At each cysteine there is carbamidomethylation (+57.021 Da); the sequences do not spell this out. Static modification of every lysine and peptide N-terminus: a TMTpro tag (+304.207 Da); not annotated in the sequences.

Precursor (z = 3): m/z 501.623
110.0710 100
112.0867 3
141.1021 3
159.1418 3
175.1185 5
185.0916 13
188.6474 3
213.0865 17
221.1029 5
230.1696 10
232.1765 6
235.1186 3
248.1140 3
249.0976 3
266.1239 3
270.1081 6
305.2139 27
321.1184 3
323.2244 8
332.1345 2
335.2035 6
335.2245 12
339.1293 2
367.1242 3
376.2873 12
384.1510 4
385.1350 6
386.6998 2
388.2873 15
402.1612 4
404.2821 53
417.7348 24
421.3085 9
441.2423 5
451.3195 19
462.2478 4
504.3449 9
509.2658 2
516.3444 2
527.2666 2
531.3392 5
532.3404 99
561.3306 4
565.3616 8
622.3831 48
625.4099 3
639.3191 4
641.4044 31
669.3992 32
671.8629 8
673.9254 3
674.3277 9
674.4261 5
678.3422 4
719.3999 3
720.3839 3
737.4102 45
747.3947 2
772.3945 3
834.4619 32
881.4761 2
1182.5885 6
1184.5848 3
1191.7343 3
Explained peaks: 451.3195: y1; 565.3616: y2; 622.3831: y3; 737.4102: y4; 834.4619: y5; 417.7348: y5++; 404.2821: b1; 532.3404: b2; 669.3992: b3; 335.2035: b3++; 881.4761: b5; 441.2423: b5++; 719.3999: y4-H2O; 720.3839: y4-NH3; 376.2873: a1; 504.3449: a2; 641.4044: a3; 185.0916: int. PN[Deamidated]-CO; 213.0865: int. PN[Deamidated]; 235.1186: int. HP; 266.1239: int. QH; 270.1081: int. PN[Deamidated]G; 384.1510: int. PN[Deamidated]GN; 110.0710: imm. H; 305.2139: tag ion
Rank 1: VQHPN[Deamidated]GNK (very strong, 99%)
Elemental formula: C53[13C]14H109N15[15N]4O19
Calculated mass: 1501.8498 Da
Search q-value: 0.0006
Residues whose order the peaks leave open: none

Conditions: Material from Homo sapiens was analysed. Cleavage enzyme: trypsin. Fragmentation was carried out by HCD, with Orbitrap Exploris 480 as the instrument.